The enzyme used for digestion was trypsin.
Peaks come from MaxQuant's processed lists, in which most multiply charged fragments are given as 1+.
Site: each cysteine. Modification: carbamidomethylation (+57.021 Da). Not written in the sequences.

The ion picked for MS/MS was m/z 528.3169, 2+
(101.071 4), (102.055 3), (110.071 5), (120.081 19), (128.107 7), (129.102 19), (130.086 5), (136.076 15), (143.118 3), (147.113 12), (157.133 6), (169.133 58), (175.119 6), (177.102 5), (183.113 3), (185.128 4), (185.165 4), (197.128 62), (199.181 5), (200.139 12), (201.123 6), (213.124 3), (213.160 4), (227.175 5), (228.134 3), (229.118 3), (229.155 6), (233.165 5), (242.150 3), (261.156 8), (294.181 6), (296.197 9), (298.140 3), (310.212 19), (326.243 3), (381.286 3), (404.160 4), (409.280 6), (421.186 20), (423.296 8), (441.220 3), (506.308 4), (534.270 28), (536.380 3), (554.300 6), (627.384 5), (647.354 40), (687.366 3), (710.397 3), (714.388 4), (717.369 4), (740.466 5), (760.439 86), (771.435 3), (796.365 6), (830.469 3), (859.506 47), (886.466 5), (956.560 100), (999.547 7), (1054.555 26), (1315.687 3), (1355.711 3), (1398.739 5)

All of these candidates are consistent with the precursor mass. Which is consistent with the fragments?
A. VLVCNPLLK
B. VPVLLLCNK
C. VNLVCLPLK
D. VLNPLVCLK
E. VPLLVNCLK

Answer: B (VPVLLLCNK). The counts of b and y ions that match are 3 for A, 11 for B, 2 for C, 3 for D and 7 for E.

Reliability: very high, 99%
Ion assignments: y(1) (147.113), y(2) (261.156), y(3) (421.186), y(4) (534.270), y(5) (647.354), y(6) (760.439), y(7) (859.506), y(8) (956.560), b(2) (197.128), b(3) (296.197), b(4) (409.280), y(1)-H2O (129.102), y(1)-NH3 (130.086), y(3)-NH3 (404.160), a(2) (169.133), a(4) (381.286), internal VL-CO (185.165), internal LL-CO (199.181), internal VL (213.160), internal LL (227.175), internal PVL (310.212), internal VLL (326.243), internal PVLL (423.296), internal PVLLL (536.380)